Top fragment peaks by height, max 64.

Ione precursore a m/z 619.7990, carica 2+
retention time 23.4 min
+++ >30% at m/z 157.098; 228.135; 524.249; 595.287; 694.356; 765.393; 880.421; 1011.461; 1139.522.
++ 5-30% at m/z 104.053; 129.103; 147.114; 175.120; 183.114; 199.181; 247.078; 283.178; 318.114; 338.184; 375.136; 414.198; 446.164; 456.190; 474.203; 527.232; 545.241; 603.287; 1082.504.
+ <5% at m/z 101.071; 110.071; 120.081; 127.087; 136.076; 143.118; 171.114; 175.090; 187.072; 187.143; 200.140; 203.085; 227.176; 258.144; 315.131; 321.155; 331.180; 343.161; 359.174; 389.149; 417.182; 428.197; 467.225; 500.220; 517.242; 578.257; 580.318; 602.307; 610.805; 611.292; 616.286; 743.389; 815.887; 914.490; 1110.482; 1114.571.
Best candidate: VGAMDAVAGEYR
Certainty: confident, 99%
Lower-ranked matches: none
PTMs: none
Calculated monoisotopic mass: 1237.5761 Da
Error: +5.9 ppm
Bond coverage: 11 of 11
From protein: Uncharacterized protein (C3Y92_18460, A0A4V0YRA4)
Protein positions: 274-285
Interpreted peaks: immonium M = 104.053, a2 = 129.103, immonium Y = 136.076, int AV-CO = 143.118, b2 = 157.098, int AV = 171.114, int AM-CO = 175.090, y1 = 175.120, int DA = 187.072, a3 = 200.140, int AM = 203.085, b3 = 228.135, int MD = 247.078, int AMD = 318.114, y2-NH3 = 321.155, a4 = 331.180, y2 = 338.184, b4 = 359.174, int GAMD = 375.136, int AMDA = 389.149, int MDAV = 417.182, b5-H2O = 456.190, y3 = 467.225, b5 = 474.203, y4 = 524.249, b6-H2O = 527.232, b6 = 545.241, y5-NH3 = 578.257, y5 = 595.287, y6 = 694.356, y7 = 765.393, y8 = 880.421, y9 = 1011.461, y10 = 1082.504, y11 = 1139.522

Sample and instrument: Enzyme used for proteolysis: trypsin. Precursors were fragmented using HCD; instrument: Orbitrap Exploris 480.